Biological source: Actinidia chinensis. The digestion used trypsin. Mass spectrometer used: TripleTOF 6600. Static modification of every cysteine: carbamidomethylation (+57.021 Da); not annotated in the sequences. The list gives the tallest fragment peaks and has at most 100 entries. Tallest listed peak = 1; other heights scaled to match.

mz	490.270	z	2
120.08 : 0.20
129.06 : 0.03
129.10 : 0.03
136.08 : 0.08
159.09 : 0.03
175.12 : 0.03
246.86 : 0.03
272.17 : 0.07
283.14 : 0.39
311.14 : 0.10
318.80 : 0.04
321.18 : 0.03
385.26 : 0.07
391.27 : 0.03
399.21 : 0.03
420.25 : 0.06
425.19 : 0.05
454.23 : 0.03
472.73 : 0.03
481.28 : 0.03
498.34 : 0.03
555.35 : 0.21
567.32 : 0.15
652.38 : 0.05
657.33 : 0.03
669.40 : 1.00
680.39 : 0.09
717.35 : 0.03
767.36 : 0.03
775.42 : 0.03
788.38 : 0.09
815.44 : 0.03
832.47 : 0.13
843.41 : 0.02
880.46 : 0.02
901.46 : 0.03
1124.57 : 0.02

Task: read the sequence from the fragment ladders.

The 2+ precursor at m/z 490.270 corresponds to a neutral mass of 978.525 Da.

y series from the C-terminal end, starting value H2O + H+ (19.018):
y1 175.12: +156.10 = R
y2 272.17: +97.05 = P
y3 385.26: +113.09 = L/I
y4 498.34: +113.08 = L/I
y5 555.35: +57.01 = G
y6 669.40: +114.05 = N
y7 832.47: +163.07 = Y
Whole peptide (MH+) minus the last y ion: 147.06 = F

With a calculated mass of 978.529 Da, FYNGLLPR is the matched peptide. These steps cannot tell L from I.

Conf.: 99%
Fragment matches: [(175.12, "y1+"), (272.17, "y2+"), (385.26, "y3+"), (498.34, "y4+"), (555.35, "y5+"), (669.40, "y6+"), (832.47, "y7+"), (311.14, "b2+"), (652.38, "y6-NH3+"), (815.44, "y7-NH3+"), (788.38, "b7-NH3+"), (283.14, "a2+"), (120.08, "imm(F)"), (136.08, "imm(Y)")]